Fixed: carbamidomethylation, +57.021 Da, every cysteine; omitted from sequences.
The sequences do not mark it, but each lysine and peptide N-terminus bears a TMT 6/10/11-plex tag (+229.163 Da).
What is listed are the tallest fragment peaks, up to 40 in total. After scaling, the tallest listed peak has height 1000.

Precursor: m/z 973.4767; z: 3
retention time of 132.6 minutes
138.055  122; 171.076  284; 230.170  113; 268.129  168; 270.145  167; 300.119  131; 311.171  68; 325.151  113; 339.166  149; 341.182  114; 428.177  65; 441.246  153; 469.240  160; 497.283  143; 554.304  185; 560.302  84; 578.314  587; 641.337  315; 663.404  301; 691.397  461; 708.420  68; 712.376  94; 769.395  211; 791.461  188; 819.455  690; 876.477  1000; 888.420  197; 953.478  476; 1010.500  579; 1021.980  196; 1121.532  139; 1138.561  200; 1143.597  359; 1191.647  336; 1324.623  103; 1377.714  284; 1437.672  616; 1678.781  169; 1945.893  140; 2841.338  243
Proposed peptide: GFSGLQGPP(+15.99)GPPGSP(+15.99)GEQGPSGASGPAGPR (confidence 65%); none of these (confidence 35%)
Observed mass: 2917.408 Da
Fragment ions: b7 = 876.477; b6 = 819.455; y16 = 1437.672; b4 = 578.314; y12 = 1010.500; y11 = 953.478; b5 = 691.397; b10 = 1143.597; y7 = 641.337; a5 = 663.404; internal P(+15.99)G = 171.076; y9 = 769.395; y13 = 1138.561; y20^2 = 888.420; y23^2 = 1021.980; a6 = 791.461; y6 = 554.304; y19 = 1678.781; internal GPP(+15.99) = 268.129; internal PPGS = 339.166; y5 = 497.283; y22 = 1945.893; y13-NH3 = 1121.532; internal P(+15.99)GE = 300.119; internal GPP(+15.99)G = 325.151; intact tag = 230.170; y15 = 1324.623; y8 = 712.376; b4-H2O = 560.302; internal P(+15.99)GEQ = 428.177

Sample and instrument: The sample was taken from Homo sapiens. Sample details: material: lung tissue; clinical group: never-smoker lung adenocarcinoma without EGFR or ALK alteration; extract: tryptic peptides, high-pH reversed-phase fraction, global proteome; fraction: 17. Digestion protease: trypsin. Fragment spectra were generated by HCD and measured on Q Exactive.